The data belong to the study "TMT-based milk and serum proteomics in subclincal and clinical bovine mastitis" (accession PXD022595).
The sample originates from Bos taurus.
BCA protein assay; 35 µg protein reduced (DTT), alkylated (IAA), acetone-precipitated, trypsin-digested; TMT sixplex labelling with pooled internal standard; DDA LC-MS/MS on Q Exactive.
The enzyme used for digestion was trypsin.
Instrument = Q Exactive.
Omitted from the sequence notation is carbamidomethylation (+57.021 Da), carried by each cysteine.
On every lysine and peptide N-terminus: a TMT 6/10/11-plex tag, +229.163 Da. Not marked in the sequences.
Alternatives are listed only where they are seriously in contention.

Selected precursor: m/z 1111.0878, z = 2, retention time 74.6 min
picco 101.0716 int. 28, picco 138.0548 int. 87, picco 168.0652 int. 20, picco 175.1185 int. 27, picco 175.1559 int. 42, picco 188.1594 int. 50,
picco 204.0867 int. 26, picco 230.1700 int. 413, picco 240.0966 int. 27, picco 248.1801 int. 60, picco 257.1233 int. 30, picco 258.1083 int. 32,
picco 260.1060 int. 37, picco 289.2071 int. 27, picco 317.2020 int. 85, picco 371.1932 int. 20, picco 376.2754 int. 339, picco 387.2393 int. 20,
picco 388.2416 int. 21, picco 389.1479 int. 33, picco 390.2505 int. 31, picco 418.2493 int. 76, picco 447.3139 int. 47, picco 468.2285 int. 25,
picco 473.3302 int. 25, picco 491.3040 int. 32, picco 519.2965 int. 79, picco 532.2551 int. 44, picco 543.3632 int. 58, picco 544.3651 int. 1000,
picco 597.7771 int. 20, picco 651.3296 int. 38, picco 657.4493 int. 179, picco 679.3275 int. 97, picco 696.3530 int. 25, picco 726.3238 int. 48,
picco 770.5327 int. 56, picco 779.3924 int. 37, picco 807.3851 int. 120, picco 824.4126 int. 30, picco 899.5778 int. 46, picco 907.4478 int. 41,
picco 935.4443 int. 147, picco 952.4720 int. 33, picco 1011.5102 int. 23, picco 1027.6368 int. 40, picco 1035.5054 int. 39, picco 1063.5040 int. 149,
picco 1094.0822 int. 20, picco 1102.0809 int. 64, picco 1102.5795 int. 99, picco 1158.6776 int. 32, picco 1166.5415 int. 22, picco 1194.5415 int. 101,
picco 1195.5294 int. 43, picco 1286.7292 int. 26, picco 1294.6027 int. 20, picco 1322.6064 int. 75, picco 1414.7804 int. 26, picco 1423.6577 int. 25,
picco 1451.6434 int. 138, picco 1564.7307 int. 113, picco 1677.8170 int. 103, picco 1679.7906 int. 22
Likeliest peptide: STTCQQQMQELLPAK
P(correct): 0.99
Chemical formula: C88[13C]8H163N23[15N]2O30S2 | Monoisotopic mass: 2220.1648 Da | Matched intensity: 84% | Backbone bonds with an ion: 14 of 14 | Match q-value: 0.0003 | Source protein: Complement factor B (CFB, P81187) | Protein positions: 612-626 | Protein's organism: Bos taurus | Measured neutral mass: 2220.161 Da
Peak identities: 544.3651 (y3), 230.1700 (whole tag), 376.2754 (y1), 657.4493 (y4), 1063.5040 (b7), 935.4443 (b6), 1451.6434 (b10), 807.3851 (b5), 1564.7307 (b11), 1677.8170 (b12), 1194.5415 (b8), 1102.5795 (p-NH3^2+), 679.3275 (b4), 317.2020 (b1), 519.2965 (b3), 418.2493 (b2), 1322.6064 (b9), 1102.0809 (p-H2O^2+), 770.5327 (y5), 447.3139 (y2), 899.5778 (y6), 907.4478 (a6), 1027.6368 (y7), 1035.5054 (a7), 651.3296 (a4), 779.3924 (a5), 260.1060 (QM internal), 389.1479 (MQE internal), 491.3040 (a3), 258.1083 (QE internal), 1158.6776 (y8), 390.2505 (a2), 257.1233 (QQ internal), 101.0716 (immonium Q), 289.2071 (a1), 240.0966 (QE-H2O internal), 1414.7804 (y10), 1286.7292 (y9), 1423.6577 (a10), 1166.5415 (a8), 371.1932 (QEL internal), 1294.6027 (a9)